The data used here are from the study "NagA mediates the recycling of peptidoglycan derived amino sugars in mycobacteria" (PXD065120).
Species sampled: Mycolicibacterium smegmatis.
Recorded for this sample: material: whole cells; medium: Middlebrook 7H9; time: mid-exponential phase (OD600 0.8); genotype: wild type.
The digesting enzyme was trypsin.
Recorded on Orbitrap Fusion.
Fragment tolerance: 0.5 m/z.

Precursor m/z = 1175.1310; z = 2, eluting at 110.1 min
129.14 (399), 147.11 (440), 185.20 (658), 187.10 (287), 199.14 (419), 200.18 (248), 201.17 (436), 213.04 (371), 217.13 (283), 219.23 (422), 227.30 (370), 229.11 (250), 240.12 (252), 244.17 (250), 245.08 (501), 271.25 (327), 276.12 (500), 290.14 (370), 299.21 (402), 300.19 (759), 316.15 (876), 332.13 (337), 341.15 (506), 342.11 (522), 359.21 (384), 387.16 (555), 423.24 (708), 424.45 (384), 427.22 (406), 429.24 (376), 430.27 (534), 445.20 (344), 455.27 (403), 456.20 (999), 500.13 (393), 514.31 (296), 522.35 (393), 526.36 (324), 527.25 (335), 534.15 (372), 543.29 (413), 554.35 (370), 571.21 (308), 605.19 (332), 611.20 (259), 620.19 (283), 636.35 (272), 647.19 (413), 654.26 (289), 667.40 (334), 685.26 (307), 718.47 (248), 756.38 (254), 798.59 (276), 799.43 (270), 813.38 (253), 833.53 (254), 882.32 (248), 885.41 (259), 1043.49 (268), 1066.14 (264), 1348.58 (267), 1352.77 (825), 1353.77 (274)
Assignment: LLSEPDQDVPDEVVQAAIAVLK
Reliability: 90%
Other contenders: n/a
Error: -0.0 ppm
Species: Mycolicibacterium smegmatis
Identified fragments: {"y1-H2O": 129.14, "y1": 147.11, "a2": 199.14, "b2": 227.30, "y3-H2O": 341.15, "y3": 359.21, "y4": 430.27, "b5-H2O": 522.35, "y5": 543.29, "y7-H2O": 667.40, "y7": 685.26, "y8": 813.38, "y13": 1352.77, "y13 isotope": 1353.77}